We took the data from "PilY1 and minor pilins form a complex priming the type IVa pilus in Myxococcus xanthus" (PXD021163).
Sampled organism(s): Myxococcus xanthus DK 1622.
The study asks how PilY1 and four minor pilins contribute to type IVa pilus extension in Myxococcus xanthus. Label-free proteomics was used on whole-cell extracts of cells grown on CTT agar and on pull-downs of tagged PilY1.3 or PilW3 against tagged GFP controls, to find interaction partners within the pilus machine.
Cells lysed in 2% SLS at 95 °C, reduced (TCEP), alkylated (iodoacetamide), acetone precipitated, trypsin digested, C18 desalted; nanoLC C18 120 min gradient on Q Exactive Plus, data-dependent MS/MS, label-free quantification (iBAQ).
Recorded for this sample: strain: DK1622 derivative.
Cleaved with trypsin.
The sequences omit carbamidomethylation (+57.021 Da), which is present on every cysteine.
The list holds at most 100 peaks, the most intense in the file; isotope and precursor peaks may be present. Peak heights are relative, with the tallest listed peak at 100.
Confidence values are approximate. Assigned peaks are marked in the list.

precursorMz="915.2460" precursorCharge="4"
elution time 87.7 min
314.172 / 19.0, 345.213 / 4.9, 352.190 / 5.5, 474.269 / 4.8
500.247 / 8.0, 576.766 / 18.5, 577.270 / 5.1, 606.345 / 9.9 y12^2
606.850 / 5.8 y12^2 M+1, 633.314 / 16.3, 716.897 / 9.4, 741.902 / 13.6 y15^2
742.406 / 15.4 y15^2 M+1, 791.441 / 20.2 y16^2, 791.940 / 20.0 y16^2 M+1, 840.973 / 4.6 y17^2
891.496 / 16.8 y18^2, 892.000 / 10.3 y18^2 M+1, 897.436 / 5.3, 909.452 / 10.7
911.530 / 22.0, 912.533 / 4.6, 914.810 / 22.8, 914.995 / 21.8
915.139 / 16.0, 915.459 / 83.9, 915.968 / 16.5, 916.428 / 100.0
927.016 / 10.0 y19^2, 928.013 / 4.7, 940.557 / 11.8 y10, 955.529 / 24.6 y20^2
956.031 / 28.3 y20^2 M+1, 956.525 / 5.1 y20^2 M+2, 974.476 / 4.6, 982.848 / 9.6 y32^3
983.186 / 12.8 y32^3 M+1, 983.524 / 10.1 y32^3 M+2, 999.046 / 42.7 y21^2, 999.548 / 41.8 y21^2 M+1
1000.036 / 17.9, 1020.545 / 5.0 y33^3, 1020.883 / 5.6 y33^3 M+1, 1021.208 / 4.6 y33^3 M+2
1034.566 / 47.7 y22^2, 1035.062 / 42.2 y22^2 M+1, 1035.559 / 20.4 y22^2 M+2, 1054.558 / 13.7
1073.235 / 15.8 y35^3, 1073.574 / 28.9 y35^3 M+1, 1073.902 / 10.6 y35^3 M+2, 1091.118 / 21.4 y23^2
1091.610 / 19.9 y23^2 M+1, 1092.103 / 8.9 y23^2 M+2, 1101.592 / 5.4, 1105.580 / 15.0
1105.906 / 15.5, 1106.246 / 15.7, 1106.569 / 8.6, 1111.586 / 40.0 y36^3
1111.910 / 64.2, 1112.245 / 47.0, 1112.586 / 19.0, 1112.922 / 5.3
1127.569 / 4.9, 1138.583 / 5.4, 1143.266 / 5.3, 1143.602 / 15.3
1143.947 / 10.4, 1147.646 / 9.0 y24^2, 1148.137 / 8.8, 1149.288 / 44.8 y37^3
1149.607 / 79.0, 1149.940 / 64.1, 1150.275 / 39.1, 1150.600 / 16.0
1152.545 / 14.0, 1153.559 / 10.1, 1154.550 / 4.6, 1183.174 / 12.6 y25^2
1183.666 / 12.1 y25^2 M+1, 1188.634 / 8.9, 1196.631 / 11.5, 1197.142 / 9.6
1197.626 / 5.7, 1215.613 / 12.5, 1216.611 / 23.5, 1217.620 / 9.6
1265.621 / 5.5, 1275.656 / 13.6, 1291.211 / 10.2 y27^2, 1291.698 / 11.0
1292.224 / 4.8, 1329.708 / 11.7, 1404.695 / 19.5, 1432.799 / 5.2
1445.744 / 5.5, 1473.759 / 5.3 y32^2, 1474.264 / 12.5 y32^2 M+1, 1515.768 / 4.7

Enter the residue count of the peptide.
Residues: 39.

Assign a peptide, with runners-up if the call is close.
VIIDGTLGGGGHSEALLASGATVVGVDRDPVALAAATAR (99%)
Looks chimeric with: ELAIESSDTNLLAAIDR (2+, m/z 915.98): b3 314.172, y4 474.269, y10 1101.592, y12 1275.656, y13 1404.695